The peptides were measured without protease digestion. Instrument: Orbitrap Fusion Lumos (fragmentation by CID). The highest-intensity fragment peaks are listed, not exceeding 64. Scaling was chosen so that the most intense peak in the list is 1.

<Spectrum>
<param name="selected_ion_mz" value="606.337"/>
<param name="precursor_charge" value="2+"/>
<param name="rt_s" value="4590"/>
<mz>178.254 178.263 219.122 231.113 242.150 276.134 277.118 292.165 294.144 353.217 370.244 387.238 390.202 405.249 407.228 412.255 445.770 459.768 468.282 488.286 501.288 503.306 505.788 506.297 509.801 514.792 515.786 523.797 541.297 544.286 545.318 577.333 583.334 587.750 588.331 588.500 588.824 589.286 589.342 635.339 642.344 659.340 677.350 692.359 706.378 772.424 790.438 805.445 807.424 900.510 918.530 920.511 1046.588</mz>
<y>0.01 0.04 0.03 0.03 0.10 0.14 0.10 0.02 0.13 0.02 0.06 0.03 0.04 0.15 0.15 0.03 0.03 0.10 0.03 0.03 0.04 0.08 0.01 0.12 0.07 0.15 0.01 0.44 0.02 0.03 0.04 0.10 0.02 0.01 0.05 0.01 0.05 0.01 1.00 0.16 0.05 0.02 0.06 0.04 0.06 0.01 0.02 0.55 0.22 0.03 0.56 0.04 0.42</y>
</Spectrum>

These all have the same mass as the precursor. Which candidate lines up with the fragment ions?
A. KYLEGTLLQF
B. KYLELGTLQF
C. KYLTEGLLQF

Choice C (KYLTEGLLQF). b and y ion matches: 12 for A, 11 for B and 16 for C.

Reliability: very high, 99%
Peak identities:
242.150 → LQ internal
276.134 → y2-H2O
277.118 → y2-NH3
292.165 → b2
294.144 → y2
387.238 → b3-H2O
390.202 → y3-NH3
405.249 → b3
407.228 → y3
412.255 → GLLQ internal
459.768 → b8 2+
488.286 → b4-H2O
506.297 → b4
514.792 → b9-H2O 2+
523.797 → b9 2+
577.333 → y5
635.339 → b5
692.359 → b6
706.378 → y6
805.445 → b7
807.424 → y7
900.510 → b8-H2O
918.530 → b8
920.511 → y8
1046.588 → b9